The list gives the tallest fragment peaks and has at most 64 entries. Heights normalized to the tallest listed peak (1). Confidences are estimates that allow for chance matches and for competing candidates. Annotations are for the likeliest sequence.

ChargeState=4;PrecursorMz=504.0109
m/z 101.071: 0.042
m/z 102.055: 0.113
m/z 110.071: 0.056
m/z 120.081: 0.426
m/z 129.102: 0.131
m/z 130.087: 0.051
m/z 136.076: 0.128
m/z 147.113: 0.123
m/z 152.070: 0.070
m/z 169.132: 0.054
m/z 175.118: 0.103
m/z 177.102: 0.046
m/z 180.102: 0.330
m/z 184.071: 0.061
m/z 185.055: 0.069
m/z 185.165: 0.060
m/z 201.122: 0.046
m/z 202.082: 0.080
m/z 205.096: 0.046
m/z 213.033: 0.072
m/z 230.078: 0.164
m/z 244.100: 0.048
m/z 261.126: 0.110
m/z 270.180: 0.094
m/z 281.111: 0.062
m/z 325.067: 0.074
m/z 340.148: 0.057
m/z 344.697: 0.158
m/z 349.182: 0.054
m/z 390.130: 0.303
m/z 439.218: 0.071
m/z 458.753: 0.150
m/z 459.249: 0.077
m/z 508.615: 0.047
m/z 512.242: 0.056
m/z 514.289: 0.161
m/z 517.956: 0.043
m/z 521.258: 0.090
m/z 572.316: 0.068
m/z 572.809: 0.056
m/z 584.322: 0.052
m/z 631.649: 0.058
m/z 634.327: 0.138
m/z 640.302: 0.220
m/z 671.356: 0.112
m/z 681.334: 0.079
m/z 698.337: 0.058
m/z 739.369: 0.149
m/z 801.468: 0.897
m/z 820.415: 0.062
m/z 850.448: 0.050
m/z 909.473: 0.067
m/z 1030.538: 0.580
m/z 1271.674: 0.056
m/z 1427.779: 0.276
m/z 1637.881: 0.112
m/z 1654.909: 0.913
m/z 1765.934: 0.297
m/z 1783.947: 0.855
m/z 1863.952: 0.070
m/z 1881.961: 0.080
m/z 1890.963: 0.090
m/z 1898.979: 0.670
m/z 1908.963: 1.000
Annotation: 101.071 = Q immonium, 102.055 = E immonium, 175.118 = y1, 201.122 = y5^3, 202.082 = a2, 230.078 = b2, 344.697 = y6^2, 458.753 = y8^2, 514.289 = y13^3, 572.316 = y10^2, 584.322 = y5-NH3, 671.356 = y6-NH3, 698.337 = b12-NH3^2, 801.468 = y7, 1030.538 = y9, 1271.674 = y11, 1427.779 = y12, 1637.881 = y14-NH3, 1654.909 = y14, 1765.934 = y15-H2O, 1783.947 = y15, 1881.961 = y16-NH3, 1898.979 = y16
Leading candidate: NDENIRQINDLSAQRAR
How sure: 35%
Close rivals: NDENLRQLNDLSAQRAR, probability 30%; NDENLRQINDLSAQRAR, probability 30%
Leucine and isoleucine cannot be told apart here.

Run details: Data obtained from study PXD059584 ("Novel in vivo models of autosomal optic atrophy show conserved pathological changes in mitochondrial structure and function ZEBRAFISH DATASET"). This one is from Danio rerio. Sample details: material: larval heads. The digesting enzyme was trypsin. Instrument: Q Exactive. Where isotope peaks gave a fragment's charge, it was converted to its singly charged m/z.